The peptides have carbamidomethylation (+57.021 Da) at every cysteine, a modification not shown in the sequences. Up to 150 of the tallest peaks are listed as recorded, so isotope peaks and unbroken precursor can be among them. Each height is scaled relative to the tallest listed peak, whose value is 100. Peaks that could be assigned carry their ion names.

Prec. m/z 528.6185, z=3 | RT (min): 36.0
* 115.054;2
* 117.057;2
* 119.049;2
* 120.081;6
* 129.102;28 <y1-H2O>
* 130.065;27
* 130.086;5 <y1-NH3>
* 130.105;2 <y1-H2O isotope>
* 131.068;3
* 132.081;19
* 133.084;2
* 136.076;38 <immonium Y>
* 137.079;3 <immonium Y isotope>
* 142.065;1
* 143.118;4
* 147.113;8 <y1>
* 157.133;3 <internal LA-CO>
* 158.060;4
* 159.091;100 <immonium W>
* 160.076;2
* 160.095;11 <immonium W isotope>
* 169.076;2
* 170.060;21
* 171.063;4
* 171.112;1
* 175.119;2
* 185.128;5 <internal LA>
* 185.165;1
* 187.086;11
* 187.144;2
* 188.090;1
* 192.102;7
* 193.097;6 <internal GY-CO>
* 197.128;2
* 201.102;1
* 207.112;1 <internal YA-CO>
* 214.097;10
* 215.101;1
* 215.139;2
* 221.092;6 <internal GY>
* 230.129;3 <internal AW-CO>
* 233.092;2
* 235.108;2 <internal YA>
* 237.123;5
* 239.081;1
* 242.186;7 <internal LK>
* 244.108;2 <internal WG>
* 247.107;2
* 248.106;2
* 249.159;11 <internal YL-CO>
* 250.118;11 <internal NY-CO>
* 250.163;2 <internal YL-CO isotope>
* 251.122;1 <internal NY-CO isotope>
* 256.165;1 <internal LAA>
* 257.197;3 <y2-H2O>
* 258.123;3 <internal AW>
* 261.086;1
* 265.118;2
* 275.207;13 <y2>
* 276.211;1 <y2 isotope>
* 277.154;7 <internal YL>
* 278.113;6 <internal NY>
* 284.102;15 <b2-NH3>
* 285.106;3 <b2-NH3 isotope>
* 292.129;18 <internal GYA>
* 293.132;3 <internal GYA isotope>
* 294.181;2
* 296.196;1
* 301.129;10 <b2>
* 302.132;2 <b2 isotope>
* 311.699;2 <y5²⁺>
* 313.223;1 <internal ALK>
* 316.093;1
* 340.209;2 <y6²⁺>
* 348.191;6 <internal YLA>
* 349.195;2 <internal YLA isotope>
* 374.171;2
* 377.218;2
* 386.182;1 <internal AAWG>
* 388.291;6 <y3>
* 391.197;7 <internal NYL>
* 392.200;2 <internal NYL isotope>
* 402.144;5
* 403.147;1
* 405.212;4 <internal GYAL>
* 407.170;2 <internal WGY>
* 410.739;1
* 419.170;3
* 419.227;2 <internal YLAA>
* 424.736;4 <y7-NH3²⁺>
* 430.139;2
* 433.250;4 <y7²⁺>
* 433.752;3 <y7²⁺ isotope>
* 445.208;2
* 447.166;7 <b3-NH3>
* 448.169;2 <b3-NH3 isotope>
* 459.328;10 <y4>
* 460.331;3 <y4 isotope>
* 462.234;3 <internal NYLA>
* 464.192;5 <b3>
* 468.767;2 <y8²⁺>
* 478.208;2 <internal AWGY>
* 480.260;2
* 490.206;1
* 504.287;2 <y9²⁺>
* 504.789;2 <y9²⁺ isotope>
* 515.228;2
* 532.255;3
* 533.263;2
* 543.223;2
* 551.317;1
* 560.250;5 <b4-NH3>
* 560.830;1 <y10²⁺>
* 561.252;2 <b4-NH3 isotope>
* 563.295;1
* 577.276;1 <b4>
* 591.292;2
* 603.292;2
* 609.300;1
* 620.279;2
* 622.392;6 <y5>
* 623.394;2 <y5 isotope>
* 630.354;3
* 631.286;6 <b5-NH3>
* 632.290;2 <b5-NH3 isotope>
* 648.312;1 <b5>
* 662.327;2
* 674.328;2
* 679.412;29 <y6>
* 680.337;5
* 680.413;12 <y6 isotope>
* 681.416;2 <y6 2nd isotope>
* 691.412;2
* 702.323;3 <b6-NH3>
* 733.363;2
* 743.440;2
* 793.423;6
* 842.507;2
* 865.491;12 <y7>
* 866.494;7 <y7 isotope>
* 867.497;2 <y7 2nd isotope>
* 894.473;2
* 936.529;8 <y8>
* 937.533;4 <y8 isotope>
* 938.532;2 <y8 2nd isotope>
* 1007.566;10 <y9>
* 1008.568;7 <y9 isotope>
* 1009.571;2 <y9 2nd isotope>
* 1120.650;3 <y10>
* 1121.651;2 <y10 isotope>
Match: WNYLAAWGYALKK
Reliability: 0.99
Share of listed intensity explained: 71% | Bond coverage: 11 of 12

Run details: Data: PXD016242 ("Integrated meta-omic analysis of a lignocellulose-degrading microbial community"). Proteins were digested with trypsin. How were the spectra acquired? On Q Exactive, using HCD.